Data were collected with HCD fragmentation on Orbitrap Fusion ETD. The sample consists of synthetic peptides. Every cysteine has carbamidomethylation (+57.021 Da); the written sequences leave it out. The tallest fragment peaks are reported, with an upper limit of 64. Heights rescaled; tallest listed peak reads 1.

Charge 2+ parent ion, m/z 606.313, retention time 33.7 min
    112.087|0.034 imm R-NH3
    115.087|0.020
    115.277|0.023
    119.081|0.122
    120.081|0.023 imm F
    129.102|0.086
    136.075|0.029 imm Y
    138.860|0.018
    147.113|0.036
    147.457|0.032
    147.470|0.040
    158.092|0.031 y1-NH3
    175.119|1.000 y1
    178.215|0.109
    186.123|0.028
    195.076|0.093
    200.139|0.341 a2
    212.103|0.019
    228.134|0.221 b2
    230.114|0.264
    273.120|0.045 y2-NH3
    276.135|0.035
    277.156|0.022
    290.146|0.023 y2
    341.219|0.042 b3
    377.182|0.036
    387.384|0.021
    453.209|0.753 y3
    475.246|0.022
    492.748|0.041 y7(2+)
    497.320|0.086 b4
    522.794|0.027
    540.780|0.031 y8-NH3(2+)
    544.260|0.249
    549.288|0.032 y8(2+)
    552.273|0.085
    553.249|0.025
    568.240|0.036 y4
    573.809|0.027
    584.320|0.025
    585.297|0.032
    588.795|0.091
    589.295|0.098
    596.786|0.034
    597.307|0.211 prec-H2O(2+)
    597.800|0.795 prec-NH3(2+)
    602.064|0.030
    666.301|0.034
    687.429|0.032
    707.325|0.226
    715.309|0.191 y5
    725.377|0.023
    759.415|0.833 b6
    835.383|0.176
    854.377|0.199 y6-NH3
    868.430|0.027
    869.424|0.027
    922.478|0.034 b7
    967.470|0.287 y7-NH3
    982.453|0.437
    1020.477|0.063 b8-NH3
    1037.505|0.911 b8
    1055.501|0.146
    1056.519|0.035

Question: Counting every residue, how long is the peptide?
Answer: 9 amino acid residues.

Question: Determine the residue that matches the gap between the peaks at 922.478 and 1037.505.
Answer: gap=115.027; residue=aspartate (D); residue mass=115.027

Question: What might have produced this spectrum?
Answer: NLLRFDYDR
Reliability: 99%

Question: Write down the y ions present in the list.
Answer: y1, y2, y3, y4, y5, y7 and y8.

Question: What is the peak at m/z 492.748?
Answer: The signal at m/z 492.748 corresponds to y7(2+), namely the last 7 residues (LRFDYDR), charge 2+.

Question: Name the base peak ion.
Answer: The ion at m/z 175.119 is y1, corresponding to the last residue (R), charge 1+.

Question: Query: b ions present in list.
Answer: b2, b3, b4, b6, b7 and b8.